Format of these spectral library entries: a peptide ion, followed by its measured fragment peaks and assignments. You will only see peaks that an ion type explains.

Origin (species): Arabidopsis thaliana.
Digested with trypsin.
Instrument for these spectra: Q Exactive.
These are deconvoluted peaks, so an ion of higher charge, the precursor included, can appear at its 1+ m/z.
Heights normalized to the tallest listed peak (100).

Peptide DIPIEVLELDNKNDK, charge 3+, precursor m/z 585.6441
BEGIN PEAKS
147.1124,2.0 [y(1)]
183.1487,16.6 [int(IP-28)]
201.1228,39.3 [a(2)]
211.1435,9.0 [int(IP)]
229.1175,7.1 [b(2)]
243.1331,3.4 [int(IE)]
309.6628,2.3 [y(5)(2+)]
340.1870,15.4 [int(PIE)]
376.1815,3.0 [y(3)]
411.2600,1.1 [a(4)]
439.2549,10.2 [b(4)]
471.2454,1.8 [int(EVLE)]
488.2402,1.8 [y(8)(2+)]
504.2745,1.9 [y(4)]
552.3370,4.4 [int(PIEVL)]
618.3186,9.6 [y(5)]
681.3796,5.8 [int(PIEVLE)]
716.3210,1.6 [y(6)-17]
733.3449,10.7 [y(6)]
754.8993,1.3 [y(13)-18(2+)]
846.4299,17.9 [y(7)]
957.4596,5.2 [y(8)-18]
958.4485,1.9 [y(8)-17]
975.4713,14.9 [y(8)]
1088.5553,24.5 [y(9)]
1187.6230,13.8 [y(10)]
1298.6509,12.6 [y(11)-18]
1316.6656,40.7 [y(11)]
1429.7513,17.6 [y(12)]
1509.7792,2.5 [y(13)-17]
1526.8020,100.0 [y(13)]
END PEAKS
How sure: very strong, 99%

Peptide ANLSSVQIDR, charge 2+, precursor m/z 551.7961
BEGIN PEAKS
169.0603,3.1 [b(2)-17]
175.1190,8.0 [y(1)]
186.0874,27.4 [b(2)]
273.1202,3.6 [y(2)-17]
531.2867,4.0 [y(4)]
630.3549,7.6 [y(5)]
717.3885,42.7 [y(6)]
804.4211,100.0 [y(7)]
917.5042,28.3 [y(8)]
END PEAKS
How sure: very strong, 99%

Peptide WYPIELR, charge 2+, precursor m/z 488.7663
BEGIN PEAKS
136.0749,2.4 [Y immonium]
159.0910,2.2 [W immonium]
175.1182,5.4 [y(1)]
183.1484,2.7 [int(PI-28)]
211.1430,2.1 [int(PI)]
215.1380,14.3 [int(IE-28)]
225.1222,1.6 [int(IE-18)]
243.1327,2.3 [int(IE)]
288.2019,8.9 [y(2)]
322.1533,23.4 [a(2)]
340.1851,1.1 [int(PIE)]
417.2434,4.1 [y(3)]
530.3274,7.8 [y(4)]
627.3787,100.0 [y(5)]
790.4403,5.1 [y(6)]
END PEAKS
How sure: very strong, 99%